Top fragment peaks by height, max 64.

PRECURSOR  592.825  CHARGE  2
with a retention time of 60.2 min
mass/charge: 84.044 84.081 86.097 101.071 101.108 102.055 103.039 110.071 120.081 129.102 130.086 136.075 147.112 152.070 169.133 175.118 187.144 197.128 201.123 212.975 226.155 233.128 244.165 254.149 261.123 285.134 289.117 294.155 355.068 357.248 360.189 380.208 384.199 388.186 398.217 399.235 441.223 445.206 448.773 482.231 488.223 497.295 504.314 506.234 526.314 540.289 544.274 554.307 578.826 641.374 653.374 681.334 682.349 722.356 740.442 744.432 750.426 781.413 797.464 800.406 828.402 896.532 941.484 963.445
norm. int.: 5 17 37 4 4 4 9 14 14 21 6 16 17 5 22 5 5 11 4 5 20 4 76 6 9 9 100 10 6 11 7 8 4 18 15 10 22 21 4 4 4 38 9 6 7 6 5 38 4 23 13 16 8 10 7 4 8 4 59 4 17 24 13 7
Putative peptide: [Formyl]-YPVGVHFLPK
Est. probability: 90%
Mods: formylation on the N-terminus
Intensity explained: 80%
Cleavages seen: 9 of 9
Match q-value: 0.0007
Protein: Adenosylhomocysteinase (AHCY, Q3MHL4)
Residues: 379-388
Neutral mass: 1183.635 Da
Residues the ladder does not order: none
Fragment annotation: 84.081 (Imm-K-NH3), 86.097 (Imm-L/I), 101.108 (Imm-K), 110.071 (Imm-H), 120.081 (Imm-F), 129.102 (y1-H2O), 130.086 (y1-NH3), 136.075 (Imm-Y), 147.112 (y1), 169.133 (PV-CO internal), 197.128 (PV internal), 226.155 (y2-H2O), 244.165 (y2), 254.149 (PVG internal), 261.123 (a2), 285.134 (HF internal), 289.117 (b2), 294.155 (GVH internal), 357.248 (y3), 360.189 (a3), 384.199 (VHF internal), 388.186 (b3), 398.217 (HFL internal), 399.235 (y7^2+), 441.223 (GVHF internal), 445.206 (b4), 448.773 (y8^2+), 497.295 (y9^2+), 504.314 (y4), 544.274 (b5), 641.374 (y5), 681.334 (b6), 740.442 (y6), 797.464 (y7), 800.406 (a7), 828.402 (b7), 896.532 (y8), 941.484 (b8)

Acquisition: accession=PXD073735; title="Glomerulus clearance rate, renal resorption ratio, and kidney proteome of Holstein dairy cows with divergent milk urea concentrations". Sample from Bos taurus. The sample: strain: German Holstein; material: kidney cortex and medulla; medium: total mixed ration, 15% crude protein. Enzymatic digestion was performed using trypsin. Spectrometer: Q Exactive HF.